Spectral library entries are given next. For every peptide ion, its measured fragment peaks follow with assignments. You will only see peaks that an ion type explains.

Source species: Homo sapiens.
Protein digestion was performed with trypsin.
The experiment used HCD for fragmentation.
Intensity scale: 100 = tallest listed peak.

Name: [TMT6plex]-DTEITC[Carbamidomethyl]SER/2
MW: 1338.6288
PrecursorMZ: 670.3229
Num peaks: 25
112.0867 14 immonium R-NH3
133.0431 33 immonium C(cam)
158.0920 15 y1-NH3
175.1190 100 y1
215.1385 8 internal IT
217.0811 19 internal SE
230.1702 65 whole tag
304.1615 11 y2
345.1973 41 b1
374.1665 10 y3-NH3
418.2469 8 a2
446.2421 11 b2
534.1943 9 y4-NH3
547.2925 11 a3
575.2881 78 b3
652.2716 8 y5
660.3737 13 a4
661.3126 15 parent-H2O^2
688.3712 52 b4
765.3505 21 y6
771.4020 24 b5-H2O
789.4210 33 b5
949.4486 14 b6
995.4444 75 y8
1036.4738 10 b7
How sure: 99%

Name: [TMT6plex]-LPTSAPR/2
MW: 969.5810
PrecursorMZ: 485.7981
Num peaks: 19
112.0872 5 immonium R-NH3
158.0926 12 y1-NH3
175.1187 15 y1
230.1703 100 whole tag
255.1455 44 y2-NH3
268.1291 10 internal PTS-H2O
272.1719 8 y2
286.1402 6 internal PTS
315.2592 17 a1
326.1826 4 y3-NH3
343.2114 3 y3
343.2549 25 b1
523.3432 4 b3-H2O
531.2899 5 y5
541.3587 5 b3
610.3757 6 b4-H2O
628.3392 16 y6
628.3885 11 b4
699.4269 3 b5
How sure: 85%